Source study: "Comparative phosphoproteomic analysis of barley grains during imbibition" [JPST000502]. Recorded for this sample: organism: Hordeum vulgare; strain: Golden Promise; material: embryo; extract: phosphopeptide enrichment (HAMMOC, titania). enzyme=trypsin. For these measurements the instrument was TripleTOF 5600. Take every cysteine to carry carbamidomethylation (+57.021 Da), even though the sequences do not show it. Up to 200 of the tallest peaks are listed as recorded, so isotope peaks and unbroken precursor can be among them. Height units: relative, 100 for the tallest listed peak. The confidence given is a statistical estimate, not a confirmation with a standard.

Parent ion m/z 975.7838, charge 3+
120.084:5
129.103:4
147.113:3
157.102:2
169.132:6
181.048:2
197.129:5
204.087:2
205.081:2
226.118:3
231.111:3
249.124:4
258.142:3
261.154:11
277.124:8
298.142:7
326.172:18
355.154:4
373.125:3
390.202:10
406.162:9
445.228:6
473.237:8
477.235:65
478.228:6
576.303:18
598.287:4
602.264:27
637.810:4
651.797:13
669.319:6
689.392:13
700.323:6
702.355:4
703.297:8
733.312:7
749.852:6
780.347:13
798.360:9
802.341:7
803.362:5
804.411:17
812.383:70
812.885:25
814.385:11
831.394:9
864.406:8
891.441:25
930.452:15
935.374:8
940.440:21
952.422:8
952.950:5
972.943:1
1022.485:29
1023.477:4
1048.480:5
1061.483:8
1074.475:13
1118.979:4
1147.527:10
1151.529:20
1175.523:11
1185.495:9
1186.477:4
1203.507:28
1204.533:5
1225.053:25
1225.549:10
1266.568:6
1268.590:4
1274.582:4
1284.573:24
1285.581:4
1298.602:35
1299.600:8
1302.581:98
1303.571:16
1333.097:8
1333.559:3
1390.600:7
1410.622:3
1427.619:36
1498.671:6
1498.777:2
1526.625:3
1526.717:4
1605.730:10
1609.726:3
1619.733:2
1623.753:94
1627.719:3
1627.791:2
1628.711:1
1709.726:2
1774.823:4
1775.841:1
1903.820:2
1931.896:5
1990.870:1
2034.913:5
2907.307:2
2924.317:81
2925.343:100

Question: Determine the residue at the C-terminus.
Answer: Lysine, symbol K.

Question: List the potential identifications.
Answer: ENEKPAEFEEVPVEFEMSDLVSENK
P(correct): 99%

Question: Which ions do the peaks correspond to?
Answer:
| m/z | ion |
|---|---|
| 120.084 | imm(F) |
| 129.103 | y1-H2O |
| 147.113 | y1 |
| 169.132 | int VP-CO |
| 197.129 | int VP |
| 261.154 | y2 |
| 298.142 | int PAE |
| 326.172 | int EVP |
| 390.202 | y3 |
| 406.162 | int EFE |
| 473.237 | int PVEF |
| 477.235 | y4 |
| 576.303 | y5 |
| 598.287 | b5 |
| 602.264 | b10++ |
| 651.797 | b11++ |
| 669.319 | b6 |
| 689.392 | y6 |
| 700.323 | b12++ |
| 703.297 | int PAEFEE |
| 749.852 | b13++ |
| 780.347 | b7-H2O |
| 798.360 | b7 |
| 803.362 | y14-H2O++ |
| 804.411 | y7 |
| 812.383 | y14++ |
| 812.885 | y14++ 13C |
| 814.385 | b14++ |
| 891.441 | y8 |
| 952.422 | b16++ |
| 1022.485 | y9 |
| 1061.483 | b18++ |
| 1074.475 | b9 |
| 1118.979 | b19++ |
| 1151.529 | y10 |
| 1175.523 | b20++ |
| 1185.495 | b10-H2O |
| 1186.477 | b10-NH3 |
| 1203.507 | b10 |
| 1204.533 | y21-NH3++ |
| 1225.053 | b21++ |
| 1225.549 | b21++ 13C |
| 1268.590 | b22++ |
| 1284.573 | b11-H2O |
| 1285.581 | b11-H2O 13C |
| 1298.602 | y11 |
| 1299.600 | y11 13C |
| 1302.581 | b11 |
| 1333.097 | b23++ |
| 1410.622 | y12-NH3 |
| 1427.619 | y12 |
| 1526.717 | y13 |
| 1605.730 | y14-H2O |
| 1609.726 | b14-H2O |
| 1623.753 | y14 |
| 1627.719 | b14 |
| 1628.711 | b14 13C |
| 1774.823 | b15 |
| 1775.841 | b15 13C |
| 2034.913 | b17 |
| 2925.343 | precursor |